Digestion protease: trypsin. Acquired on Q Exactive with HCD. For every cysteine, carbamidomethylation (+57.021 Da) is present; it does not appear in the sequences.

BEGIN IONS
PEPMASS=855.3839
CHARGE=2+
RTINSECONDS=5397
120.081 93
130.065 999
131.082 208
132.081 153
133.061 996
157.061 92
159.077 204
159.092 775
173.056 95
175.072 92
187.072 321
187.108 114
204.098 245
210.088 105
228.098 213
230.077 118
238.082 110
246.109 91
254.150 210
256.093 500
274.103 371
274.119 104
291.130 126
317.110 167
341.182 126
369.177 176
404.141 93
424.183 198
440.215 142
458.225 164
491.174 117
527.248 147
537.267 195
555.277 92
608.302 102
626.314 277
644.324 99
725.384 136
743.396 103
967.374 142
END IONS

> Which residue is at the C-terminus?
That is asparagine (N).

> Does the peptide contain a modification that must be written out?
No modification to report.

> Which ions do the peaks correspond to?
133.061 [y1 +N]; 204.098 [y2 +A]; 291.130 [y3 +S]; 967.374 [y9]; 173.056 [b2 +DG]; 274.103 [b3 +T]; 458.225 [b5 +LA]; 644.324 [b7 +SV]; 743.396 [b8 +V]; 187.072 [y2-NH3]; 256.093 [b3-H2O]; 369.177 [b4-H2O]; 440.215 [b5-H2O]; 527.248 [b6-H2O]; 626.314 [b7-H2O]; 725.384 [b8-H2O]; 246.109 [a3]; 131.082 [internal-GT-CO]; 157.061 [internal-SS-H2O]; 159.077 [internal-GT]; 175.072 [internal-SS]; 187.108 [internal-SV]; 230.077 [internal-ND]; 274.119 [internal-WS]; 317.110 [internal-SND]; 404.141 [internal-SSND]; 159.092 [W immonium]

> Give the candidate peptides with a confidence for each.
DGTLASVVSSSNDWSAN [firm]

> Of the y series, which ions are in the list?
y1, y2, y3 and y9.

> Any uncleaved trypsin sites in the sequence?
No missed cleavages.